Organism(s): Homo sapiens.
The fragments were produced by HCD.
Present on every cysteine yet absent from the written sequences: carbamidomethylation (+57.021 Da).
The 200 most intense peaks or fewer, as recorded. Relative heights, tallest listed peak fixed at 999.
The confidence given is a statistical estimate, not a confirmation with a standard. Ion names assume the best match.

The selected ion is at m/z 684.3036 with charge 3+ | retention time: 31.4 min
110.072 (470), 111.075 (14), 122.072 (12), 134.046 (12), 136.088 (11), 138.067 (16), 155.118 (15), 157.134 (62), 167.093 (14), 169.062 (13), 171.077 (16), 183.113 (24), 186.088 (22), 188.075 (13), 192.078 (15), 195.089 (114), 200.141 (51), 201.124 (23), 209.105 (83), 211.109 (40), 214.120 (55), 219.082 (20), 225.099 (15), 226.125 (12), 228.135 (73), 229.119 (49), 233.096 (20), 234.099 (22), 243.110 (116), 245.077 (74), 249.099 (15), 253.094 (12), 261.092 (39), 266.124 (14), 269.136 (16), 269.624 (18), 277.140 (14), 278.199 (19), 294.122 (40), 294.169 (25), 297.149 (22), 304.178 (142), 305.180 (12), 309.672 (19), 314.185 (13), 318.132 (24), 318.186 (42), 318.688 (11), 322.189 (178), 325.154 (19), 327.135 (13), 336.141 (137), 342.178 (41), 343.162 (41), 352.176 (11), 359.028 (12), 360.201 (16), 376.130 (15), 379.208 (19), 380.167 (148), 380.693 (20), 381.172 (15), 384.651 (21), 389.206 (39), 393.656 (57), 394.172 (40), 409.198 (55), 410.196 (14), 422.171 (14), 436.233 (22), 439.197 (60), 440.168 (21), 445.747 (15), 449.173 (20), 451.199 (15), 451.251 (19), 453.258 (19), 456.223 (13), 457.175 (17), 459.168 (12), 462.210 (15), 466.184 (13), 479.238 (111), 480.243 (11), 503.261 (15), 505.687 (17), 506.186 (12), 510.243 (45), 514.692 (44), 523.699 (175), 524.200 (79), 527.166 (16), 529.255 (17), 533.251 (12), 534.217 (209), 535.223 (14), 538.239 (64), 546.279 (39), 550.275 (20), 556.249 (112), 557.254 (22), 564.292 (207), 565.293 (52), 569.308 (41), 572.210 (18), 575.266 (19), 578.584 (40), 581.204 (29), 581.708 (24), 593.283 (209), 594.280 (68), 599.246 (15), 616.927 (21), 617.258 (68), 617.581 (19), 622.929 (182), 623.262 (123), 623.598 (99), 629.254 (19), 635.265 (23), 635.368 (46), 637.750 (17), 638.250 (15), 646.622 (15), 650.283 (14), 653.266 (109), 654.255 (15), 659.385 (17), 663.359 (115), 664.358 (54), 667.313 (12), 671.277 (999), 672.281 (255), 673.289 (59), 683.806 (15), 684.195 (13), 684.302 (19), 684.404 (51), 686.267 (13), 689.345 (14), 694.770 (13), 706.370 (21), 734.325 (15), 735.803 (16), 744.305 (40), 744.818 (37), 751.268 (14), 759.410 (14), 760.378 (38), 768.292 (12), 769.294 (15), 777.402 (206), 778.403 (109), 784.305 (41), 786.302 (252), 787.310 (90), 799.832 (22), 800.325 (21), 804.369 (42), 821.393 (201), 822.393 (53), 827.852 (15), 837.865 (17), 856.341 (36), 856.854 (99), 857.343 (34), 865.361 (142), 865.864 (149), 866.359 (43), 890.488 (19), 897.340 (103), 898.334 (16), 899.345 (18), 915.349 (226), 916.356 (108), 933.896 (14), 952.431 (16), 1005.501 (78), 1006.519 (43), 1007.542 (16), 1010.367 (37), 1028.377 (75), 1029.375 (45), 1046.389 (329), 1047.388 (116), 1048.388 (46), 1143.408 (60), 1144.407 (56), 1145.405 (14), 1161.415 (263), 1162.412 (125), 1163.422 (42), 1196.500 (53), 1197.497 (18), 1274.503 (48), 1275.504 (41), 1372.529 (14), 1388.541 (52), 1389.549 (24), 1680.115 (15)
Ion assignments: 134.05 y1 +D, 534.22 y4 +RDE, 671.28 y5 +H, 336.14 y5^2, 786.30 y6 +D, 393.66 y6^2, 915.35 y7 +E, 1046.39 y8 +M, 523.70 y8^2, 1161.42 y9 +D, 581.20 y9^2, 1274.50 y10 +L, 637.75 y10^2, 1388.54 y11 +N, 694.77 y11^2, 744.31 y12^2 +V, 865.36 y15^2 +GGQ, 933.90 y16^2 +H, 622.93 y16^3, 322.19 b3 +LAH, 379.21 b4 +G, 436.23 b5 +G, 564.29 b6 +Q, 663.36 b7 +V, 777.40 b8 +N, 389.21 b8^2, 890.49 b9 +L, 445.75 b9^2, 503.26 b10^2 +D, 245.08 y2-18, 653.27 y5-18, 654.26 y5-17, 327.14 y5-18^2, 768.29 y6-18, 384.65 y6-18^2, 897.34 y7-18, 449.17 y7-18^2, 1028.38 y8-18, 514.69 y8-18^2, 1143.41 y9-18, 572.21 y9-18^2, 686.27 y11-17^2, 735.80 y12-17^2, 799.83 y13-17^2, 827.85 y14-18^2, 856.85 y15-17^2, 304.18 b3-18, 546.28 b6-18, 760.38 b8-17, 380.69 b8-17^2, 157.13 a2, 635.37 a7, 684.30 prec^3, 167.09 int HG-28, 186.09 int GQ, 195.09 int HG, 200.14 int QV-28, 201.12 int LD-28, 209.11 int AH, 214.12 int VN, 225.10 int DH-28, 228.14 int QV, 229.12 int LD, 233.10 int ME-28, 243.11 int GGQ, 253.09 int DH, 261.09 int ME, 266.12 int AHG, 294.17 int HR, 342.18 int QVN, 343.16 int NLD, 380.17 int HGGQ, 409.20 int DHR, 538.24 int EDHR, 110.07 imm H, 111.08 imm H iso1, 305.18 b3-18 iso1, 381.17 int HGGQ iso1, 524.20 y8^2 iso1, 535.22 y4 iso1, 565.29 b6 iso1, 581.71 y9^2 iso1, 623.26 y16^3 iso1, 623.60 y16^3 iso2, 638.25 y10^2 iso1, 664.36 b7 iso1, 672.28 y5 iso1, 673.29 y5 iso2, 778.40 b8 iso1, 787.31 y6 iso1, 865.86 y15^2 iso1, 866.36 y15^2 iso2, 916.36 y7 iso1, 1029.38 y8-18 iso1, 1047.39 y8 iso1, 1048.39 y8 iso2, 1144.41 y9-18 iso1, 1145.41 y9-18 iso2, 1162.41 y9 iso1, 1163.42 y9 iso2, 1275.50 y10 iso1, 1389.55 y11 iso1
Top candidate: LAHGGQVNLDMEDHRDED [very strong]
Modifications: none
Monoisotopic mass: 2049.8810 Da
Mass error: +3.9 ppm
Protein: NSFL1 cofactor p47 (NSFL1C, Q9UNZ2)
Location: 225-242
Taxon: Homo sapiens
Measured neutral mass: 2049.889 Da